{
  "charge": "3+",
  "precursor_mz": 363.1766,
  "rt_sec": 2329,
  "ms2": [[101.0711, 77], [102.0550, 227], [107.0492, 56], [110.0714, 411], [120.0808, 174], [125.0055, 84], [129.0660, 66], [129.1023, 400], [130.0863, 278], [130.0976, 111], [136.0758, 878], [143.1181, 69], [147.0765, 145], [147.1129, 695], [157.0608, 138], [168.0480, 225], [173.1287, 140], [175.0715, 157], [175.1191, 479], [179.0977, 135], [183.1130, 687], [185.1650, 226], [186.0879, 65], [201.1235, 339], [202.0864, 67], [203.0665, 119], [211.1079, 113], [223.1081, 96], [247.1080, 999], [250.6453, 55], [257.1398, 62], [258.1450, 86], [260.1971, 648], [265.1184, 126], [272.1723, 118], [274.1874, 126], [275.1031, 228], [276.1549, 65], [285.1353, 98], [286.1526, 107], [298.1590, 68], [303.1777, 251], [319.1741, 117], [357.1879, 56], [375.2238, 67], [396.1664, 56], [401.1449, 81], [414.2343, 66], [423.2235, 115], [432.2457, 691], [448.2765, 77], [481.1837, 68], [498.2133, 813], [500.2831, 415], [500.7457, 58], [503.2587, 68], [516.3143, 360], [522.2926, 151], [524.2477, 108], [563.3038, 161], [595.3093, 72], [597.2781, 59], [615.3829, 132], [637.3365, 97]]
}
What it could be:
  SSEFHPEVR: confident
Chemical formula: C47H70N14O16; Explained intensity: 19%; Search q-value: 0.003; Stretches of unproven order: E3-F4, P6-E7
Ions assigned:
175.1191 → y1
274.1874 → y2
500.2831 → y4
250.6453 → y4++
637.3365 → y5
319.1741 → y5++
500.7457 → y8++
175.0715 → b2
157.0608 → b2-H2O
147.0765 → a2
102.0550 → imm E
110.0714 → imm H
120.0808 → imm F

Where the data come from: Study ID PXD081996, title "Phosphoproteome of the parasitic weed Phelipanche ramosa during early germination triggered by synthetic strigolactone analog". Phenol protein extraction with phosphatase inhibitors, SP3 trypsin digestion, TiO2 phosphopeptide enrichment; nanoLC (PepMap Neo C18, 120 min gradient) on Orbitrap Exploris 240, data-dependent HCD, label-free. Experimental condition: organism: Phelipanche ramosa; material: seeds. The peptides result from digestion with trypsin. Peptides were fragmented with HCD and the spectra were recorded on Orbitrap Exploris 240.